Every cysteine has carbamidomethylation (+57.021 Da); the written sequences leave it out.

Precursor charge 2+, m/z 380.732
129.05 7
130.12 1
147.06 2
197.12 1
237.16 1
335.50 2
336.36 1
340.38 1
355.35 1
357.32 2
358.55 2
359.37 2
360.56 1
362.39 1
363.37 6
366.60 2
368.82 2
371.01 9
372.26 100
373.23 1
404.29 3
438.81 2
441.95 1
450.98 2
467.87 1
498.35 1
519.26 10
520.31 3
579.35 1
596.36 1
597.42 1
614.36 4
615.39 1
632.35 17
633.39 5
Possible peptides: {"KIDGTVK": 0.98}
Formula: C33H61N9O11
Calculated mass: 759.4491 Da
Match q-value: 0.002
Protein's organism: Bacillus subtilis
Termini: one end was not made by the enzyme
Order not fixed by the main ion series: G4-V6
Peak annotations: 129.05 (y1-H2O); 147.06 (y1); 357.32 (b3); 404.29 (y4); 519.26 (y5); 520.31 (y5 M+1); 632.35 (y6); 633.39 (y6 M+1)

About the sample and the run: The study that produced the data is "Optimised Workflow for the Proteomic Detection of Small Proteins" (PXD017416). Organism: Bacillus subtilis subsp. subtilis str. 168. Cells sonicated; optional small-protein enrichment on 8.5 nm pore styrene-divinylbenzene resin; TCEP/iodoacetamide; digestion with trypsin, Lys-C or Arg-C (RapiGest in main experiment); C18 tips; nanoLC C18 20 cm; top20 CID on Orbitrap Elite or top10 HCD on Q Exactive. Peptides were produced with trypsin as the protease. Spectra were acquired by CID fragmentation. Expect fragment mass errors of up to 0.5 m/z.